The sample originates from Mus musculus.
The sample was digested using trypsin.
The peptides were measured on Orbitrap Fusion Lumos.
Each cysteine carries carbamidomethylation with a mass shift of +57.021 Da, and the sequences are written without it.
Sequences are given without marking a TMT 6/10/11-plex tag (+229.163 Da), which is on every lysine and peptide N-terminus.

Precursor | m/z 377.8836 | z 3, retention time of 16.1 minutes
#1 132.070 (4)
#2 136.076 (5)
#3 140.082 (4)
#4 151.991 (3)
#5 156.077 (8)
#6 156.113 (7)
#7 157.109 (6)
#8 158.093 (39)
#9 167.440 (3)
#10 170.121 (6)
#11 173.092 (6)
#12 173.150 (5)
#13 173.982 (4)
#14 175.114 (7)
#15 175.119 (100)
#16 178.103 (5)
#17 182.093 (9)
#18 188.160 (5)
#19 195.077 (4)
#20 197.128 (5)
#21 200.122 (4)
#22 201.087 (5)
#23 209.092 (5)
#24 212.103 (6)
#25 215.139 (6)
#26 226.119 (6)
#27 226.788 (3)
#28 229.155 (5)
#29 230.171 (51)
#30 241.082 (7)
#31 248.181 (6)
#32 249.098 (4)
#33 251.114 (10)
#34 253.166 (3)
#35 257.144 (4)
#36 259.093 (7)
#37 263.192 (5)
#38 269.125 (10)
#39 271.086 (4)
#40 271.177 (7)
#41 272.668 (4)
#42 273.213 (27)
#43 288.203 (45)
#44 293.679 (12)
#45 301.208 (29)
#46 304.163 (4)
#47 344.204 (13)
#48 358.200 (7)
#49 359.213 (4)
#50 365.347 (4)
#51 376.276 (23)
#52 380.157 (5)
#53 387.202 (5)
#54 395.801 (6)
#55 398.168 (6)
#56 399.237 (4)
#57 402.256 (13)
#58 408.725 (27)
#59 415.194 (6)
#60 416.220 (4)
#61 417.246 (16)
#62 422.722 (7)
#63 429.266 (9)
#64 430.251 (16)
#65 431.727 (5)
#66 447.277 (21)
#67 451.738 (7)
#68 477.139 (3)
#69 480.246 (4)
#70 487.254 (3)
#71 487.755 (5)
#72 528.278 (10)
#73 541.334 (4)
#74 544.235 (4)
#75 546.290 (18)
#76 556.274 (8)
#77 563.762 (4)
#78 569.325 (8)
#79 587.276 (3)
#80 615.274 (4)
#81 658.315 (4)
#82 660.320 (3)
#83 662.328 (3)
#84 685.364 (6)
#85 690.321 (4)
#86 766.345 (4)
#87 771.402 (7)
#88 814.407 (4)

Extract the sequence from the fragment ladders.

The precursor sits at m/z 377.8836 with charge 3+, so the neutral mass is 1130.629 Da.

Beginning at water plus a proton (19.018), read the y ions from the C-terminus:
y1 175.119: +156.101 = R
y2 288.203: +113.084 = L/I
y3 417.246: +129.043 = E
y4 546.290: +129.044 = E
From the final y ion to the whole peptide (MH+): 585.35 = a gap of unknown composition

b ions, from the N-terminus, starting at a proton (1.007):
b1 301.208: +300.201 = A with the terminal +229.16
b2 430.251: +129.043 = E

Between the cleavages of b 430.251 and y 546.290, by the precursor mass: 156.10 = R

The peptide that matches is AEREELR, with a calculated mass of 1130.625 Da. Caveat: nothing in these steps tells L from I.

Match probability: 0.99
Fragment assignments: 157.109 [y1-H2O] | 158.093 [y1-NH3] | 175.119 [y1] | 200.122 [y3-H2O++] | 230.171 [cleaved tag] | 241.082 [int EE-H2O] | 259.093 [int EE] | 271.177 [y2-NH3] | 273.213 [a1] | 288.203 [y2] | 293.679 [b3++] | 301.208 [b1] | 358.200 [b4++] | 399.237 [y3-H2O] | 402.256 [a2] | 415.194 [int ERE] | 416.220 [y6++] | 417.246 [y3] | 422.722 [b5++] | 430.251 [b2] | 528.278 [y4-H2O] | 544.235 [int EREE] | 546.290 [y4] | 569.325 [b3-NH3] | 685.364 [y5-NH3] | 814.407 [y6-NH3]